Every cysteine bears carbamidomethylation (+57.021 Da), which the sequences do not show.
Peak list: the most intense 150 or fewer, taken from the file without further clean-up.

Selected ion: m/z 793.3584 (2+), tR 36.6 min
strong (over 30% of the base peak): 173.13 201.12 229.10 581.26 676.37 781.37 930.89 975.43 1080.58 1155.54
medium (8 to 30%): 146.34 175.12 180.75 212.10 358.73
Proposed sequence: SIDDPNYTVGFSDR
Probability: 0.90
Other possibilities: n/a
Mass error: -2.1 ppm; Explained intensity: 59%; Backbone bonds with an ion: 5 of 13; Order not shown by the fragments: S1-I2, P5-Y7, T8-V9, G10-D13
What each peak is: 1155.54 y10+ | 173.13 a2+ | 581.26 y5+ | 781.37 y7+ | 201.12 b2+ | 212.10 internal PN | 175.12 y1+

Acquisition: Sampled organism(s): Arabidopsis thaliana. Proteins were subjected to digestion with trypsin.